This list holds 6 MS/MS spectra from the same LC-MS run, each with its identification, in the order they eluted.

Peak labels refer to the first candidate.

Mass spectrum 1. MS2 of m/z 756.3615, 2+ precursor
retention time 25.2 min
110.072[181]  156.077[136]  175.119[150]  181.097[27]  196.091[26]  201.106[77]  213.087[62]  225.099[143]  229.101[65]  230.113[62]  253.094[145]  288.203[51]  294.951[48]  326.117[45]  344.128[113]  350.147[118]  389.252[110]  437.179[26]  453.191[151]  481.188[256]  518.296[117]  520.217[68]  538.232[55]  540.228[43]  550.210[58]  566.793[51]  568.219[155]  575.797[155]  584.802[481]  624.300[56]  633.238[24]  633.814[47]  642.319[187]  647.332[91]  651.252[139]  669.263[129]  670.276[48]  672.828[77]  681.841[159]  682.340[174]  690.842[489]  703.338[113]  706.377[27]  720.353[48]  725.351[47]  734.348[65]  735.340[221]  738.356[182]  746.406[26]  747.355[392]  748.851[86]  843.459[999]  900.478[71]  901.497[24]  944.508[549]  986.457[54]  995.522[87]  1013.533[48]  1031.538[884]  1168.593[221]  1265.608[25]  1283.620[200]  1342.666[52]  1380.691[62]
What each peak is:
- y1 +R, 175.12
- y2 +L, 288.20
- y3 +T, 389.25
- y4 +E, 518.30
- y5 +E, 647.33
- y6 +V, 746.41
- y7 +P, 843.46
- y8 +T, 944.51
- y9 +S, 1031.54
- y10 +H, 1168.59
- y10^2, 584.80
- y11 +D, 1283.62
- y11^2, 642.32
- y12^2 +P, 690.84
- b2 +MP, 229.10
- b3 +D, 344.13
- b4 +H, 481.19
- b5 +S, 568.22
- b6 +T, 669.26
- y9-18, 1013.53
- y10-18^2, 575.80
- y11-18, 1265.61
- y12-18^2, 681.84
- b3-18, 326.12
- b5-18, 550.21
- b6-18, 651.25
- a2, 201.11
- a4, 453.19
- a5, 540.23
- precursor-18^2, 747.36
- internal-PD, 213.09
- internal-HS, 225.10
- internal-DH, 253.09
- internal-PDH, 350.15
- internal-PDHS, 437.18
- immonium H, 110.07
- y12-18^2 M+1, 682.34
Best match: MPDHSTPVEETLR (prob. 99%)

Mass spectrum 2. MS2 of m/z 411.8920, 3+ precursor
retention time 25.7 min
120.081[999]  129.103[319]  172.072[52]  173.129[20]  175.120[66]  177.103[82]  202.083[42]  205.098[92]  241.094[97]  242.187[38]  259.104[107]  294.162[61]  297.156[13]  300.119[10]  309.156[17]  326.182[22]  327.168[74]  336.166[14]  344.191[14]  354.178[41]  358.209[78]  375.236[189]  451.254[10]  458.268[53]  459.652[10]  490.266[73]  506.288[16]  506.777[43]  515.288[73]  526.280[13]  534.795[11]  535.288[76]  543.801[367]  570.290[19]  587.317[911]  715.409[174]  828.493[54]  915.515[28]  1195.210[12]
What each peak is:
- y1 +R, 175.12
- y3 +SL, 375.24
- y4 +D, 490.27
- y5 +P, 587.32
- y5^2, 294.16
- y6 +K, 715.41
- y6^2, 358.21
- y7 +L, 828.49
- y8^2 +S, 458.27
- y9^2 +N, 515.29
- y10^2 +G, 543.80
- b2 +FG, 205.10
- y5-17, 570.29
- y9-18^2, 506.29
- y9-17^2, 506.78
- y10-18^2, 534.80
- y10-17^2, 535.29
- a2, 177.10
- internal-GN, 172.07
- internal-NS, 202.08
- internal-GNS-18, 241.09
- internal-LK, 242.19
- internal-GNS, 259.10
- internal-PDS, 300.12
- immonium F, 120.08
Best match: FGNSLKPDSLR (prob. 99%)

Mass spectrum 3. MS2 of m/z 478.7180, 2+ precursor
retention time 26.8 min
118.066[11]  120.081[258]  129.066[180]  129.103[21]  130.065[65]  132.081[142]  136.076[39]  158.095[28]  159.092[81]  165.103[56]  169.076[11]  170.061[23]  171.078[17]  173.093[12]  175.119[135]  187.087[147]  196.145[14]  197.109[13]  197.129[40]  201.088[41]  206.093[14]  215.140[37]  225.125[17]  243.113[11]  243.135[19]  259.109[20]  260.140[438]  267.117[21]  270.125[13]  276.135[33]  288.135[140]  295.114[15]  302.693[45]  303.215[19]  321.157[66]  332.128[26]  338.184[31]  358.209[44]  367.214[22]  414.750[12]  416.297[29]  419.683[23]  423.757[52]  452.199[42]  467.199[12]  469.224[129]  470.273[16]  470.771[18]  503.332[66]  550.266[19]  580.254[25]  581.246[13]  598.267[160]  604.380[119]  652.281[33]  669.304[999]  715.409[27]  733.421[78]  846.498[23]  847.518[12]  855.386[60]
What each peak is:
- y1 +R, 175.12
- y2 +Y, 338.18
- y3 +M, 469.22
- y4 +E, 598.27
- y5 +A, 669.30
- y6 +W, 855.39
- b2 +TW, 288.14
- y1-17, 158.10
- y2-17, 321.16
- y3-17, 452.20
- y4-18, 580.25
- y4-17, 581.25
- y5-17, 652.28
- y6-17^2, 419.68
- b2-18, 270.13
- a2, 260.14
- internal-AE-28, 173.09
- internal-AE, 201.09
- internal-MY-28, 267.12
- internal-MY, 295.11
- internal-AEM, 332.13
- immonium Y, 136.08
- immonium W, 159.09
Best match: TWAEMYR (prob. 99%)

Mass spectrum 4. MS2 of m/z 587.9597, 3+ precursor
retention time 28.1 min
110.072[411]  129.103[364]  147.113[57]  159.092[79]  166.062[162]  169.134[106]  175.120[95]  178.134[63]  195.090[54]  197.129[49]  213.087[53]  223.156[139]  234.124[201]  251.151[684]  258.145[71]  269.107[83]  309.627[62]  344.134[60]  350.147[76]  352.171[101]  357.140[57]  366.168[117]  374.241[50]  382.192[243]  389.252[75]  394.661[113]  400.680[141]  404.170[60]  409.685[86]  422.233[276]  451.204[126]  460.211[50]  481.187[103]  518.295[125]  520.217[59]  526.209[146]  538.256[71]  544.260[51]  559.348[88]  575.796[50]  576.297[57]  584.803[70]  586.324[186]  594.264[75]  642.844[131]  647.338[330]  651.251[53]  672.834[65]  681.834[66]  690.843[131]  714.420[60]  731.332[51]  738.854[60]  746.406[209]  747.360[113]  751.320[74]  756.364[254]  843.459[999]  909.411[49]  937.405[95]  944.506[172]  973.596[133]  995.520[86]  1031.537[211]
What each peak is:
- y1 +R, 175.12
- y3 +TL, 389.25
- y4 +E, 518.30
- y5 +E, 647.34
- y6 +V, 746.41
- y7 +P, 843.46
- y7^2, 422.23
- y8 +T, 944.51
- y9 +S, 1031.54
- y10^2 +H, 584.80
- y12^2 +PD, 690.84
- y13^2 +M, 756.36
- b2 +LH, 251.15
- b3 +M, 382.19
- b6 +PDH, 731.33
- b6^2, 366.17
- b7^2 +S, 409.69
- b8^2 +T, 460.21
- y10-18^2, 575.80
- y12-18^2, 681.83
- y13-18^2, 747.36
- b7-18^2, 400.68
- b8-18^2, 451.20
- a2, 223.16
- internal-PV-28, 169.13
- internal-PV, 197.13
- internal-PD, 213.09
- internal-HM, 269.11
- internal-PDH, 350.15
- internal-HMPD, 481.19
- immonium H, 110.07
- y10-18^2 M+1, 576.30
Best match: LHMPDHSTPVEETLR (prob. 99%)

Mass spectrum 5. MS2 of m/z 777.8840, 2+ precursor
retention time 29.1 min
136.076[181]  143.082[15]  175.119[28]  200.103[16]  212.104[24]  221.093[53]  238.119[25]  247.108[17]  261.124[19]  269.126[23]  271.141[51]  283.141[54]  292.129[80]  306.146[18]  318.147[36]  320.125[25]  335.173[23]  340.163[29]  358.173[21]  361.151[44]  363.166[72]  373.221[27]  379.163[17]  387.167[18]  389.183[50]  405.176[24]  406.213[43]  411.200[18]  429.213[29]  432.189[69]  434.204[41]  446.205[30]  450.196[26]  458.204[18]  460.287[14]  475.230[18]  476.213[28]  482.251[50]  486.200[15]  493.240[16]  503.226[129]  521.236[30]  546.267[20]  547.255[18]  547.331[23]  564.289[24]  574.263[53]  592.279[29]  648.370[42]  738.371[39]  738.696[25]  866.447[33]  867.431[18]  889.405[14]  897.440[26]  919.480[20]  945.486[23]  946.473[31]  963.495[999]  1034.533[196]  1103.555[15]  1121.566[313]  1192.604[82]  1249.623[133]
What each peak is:
- y1 +R, 175.12
- y4 +ATL, 460.29
- y6 +TS, 648.37
- y8 +SM, 866.45
- y9 +P, 963.50
- y9^2, 482.25
- y10 +A, 1034.53
- y11 +S, 1121.57
- y12 +A, 1192.60
- y13 +G, 1249.62
- b2 +AA, 143.08
- b3 +Y, 306.15
- b4 +G, 363.17
- b5 +A, 434.20
- b6 +S, 521.24
- b7 +A, 592.28
- y9-18, 945.49
- y9-17, 946.47
- y11-18, 1103.56
- b6-18, 503.23
- b7-18, 574.26
- a4, 335.17
- a5, 406.21
- a6, 493.24
- internal-YG, 221.09
- internal-AYG, 292.13
- internal-SMT, 320.13
- internal-YGAS, 379.16
- immonium Y, 136.08
Best match: AAYGASAPSMTSATLR (prob. 99%)

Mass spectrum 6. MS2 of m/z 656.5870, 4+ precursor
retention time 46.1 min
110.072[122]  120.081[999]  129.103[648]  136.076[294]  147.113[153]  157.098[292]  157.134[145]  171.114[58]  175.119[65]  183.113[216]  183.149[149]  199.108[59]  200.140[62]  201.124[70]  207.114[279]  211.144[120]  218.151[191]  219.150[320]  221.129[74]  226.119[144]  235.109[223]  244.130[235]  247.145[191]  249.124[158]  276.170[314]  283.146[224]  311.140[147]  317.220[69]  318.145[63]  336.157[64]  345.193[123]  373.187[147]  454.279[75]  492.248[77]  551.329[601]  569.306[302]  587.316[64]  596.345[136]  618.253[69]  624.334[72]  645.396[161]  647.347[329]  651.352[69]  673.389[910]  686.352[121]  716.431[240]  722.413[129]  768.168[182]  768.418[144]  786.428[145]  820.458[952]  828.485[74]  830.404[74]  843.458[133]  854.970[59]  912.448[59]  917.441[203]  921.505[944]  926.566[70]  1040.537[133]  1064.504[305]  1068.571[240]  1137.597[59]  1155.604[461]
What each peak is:
- y1 +K, 147.11
- y2 +A, 218.15
- y3 +V, 317.22
- y7, 673.39
- y8 +F, 820.46
- y9 +T, 921.51
- y10 +F, 1068.57
- y11 +S, 1155.60
- b1 +[+42.0106]-K, 171.11
- y1-18, 129.10
- y2-18, 200.14
- y2-17, 201.12
- y11-18, 1137.60
- y11-18^2, 569.31
- y13-18^2, 647.35
- internal-GV, 157.10
- internal-SF-28, 207.11
- internal-FT-28, 221.13
- internal-GVS-18, 226.12
- internal-SF, 235.11
- internal-GVS, 244.13
- internal-FT, 249.12
- internal-SFT-18, 318.15
- internal-SFT, 336.16
- immonium F, 120.08
Best match: [+42.0106]-KDVLGWGENDRGVSFTFGAEVVAK (prob. 90%)

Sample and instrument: The material is from Homo sapiens. Ions fragmented via HCD.